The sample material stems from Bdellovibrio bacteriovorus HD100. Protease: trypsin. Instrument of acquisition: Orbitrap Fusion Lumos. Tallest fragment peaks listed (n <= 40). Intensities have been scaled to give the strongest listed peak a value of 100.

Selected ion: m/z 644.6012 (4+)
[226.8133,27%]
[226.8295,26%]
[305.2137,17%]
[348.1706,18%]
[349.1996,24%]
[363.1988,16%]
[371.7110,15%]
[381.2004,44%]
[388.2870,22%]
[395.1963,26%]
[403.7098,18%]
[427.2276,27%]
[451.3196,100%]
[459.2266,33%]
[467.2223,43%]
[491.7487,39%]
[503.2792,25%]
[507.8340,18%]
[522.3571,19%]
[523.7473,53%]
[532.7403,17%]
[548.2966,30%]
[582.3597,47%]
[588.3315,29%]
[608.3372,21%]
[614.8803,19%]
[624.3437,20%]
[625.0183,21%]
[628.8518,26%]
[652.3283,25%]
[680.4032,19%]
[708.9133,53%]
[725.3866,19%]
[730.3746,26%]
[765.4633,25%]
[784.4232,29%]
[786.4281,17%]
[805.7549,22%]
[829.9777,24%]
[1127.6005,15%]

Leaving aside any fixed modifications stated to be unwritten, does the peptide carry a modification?
Yes. Modification(s): a TMTpro tag on the N-terminus, oxidation on M2, a TMTpro tag on K13 and a TMTpro tag on K14.

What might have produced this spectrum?
(+304.21)-EM(+15.99)AHQELGMDVMK(+304.21)K(+304.21) 0.98

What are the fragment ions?
y1 = 451.3196, y3(2+) = 507.8340, y5(2+) = 614.8803, y6(2+) = 680.4032, y7(2+) = 708.9133, y9(2+) = 829.9777, b3 = 652.3283, b4(2+) = 395.1963, b5(2+) = 459.2266, b6(2+) = 523.7473, b3-64 = 588.3315, b4-64 = 725.3866, cleaved tag = 305.2137

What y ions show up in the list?
y1, y3, y5, y6, y7 and y9.

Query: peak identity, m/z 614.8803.
Peak m/z 614.8803 -> y5(2+): the last 5 residues (DVMKK), charge 2+.

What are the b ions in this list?
b3, b4, b5 and b6.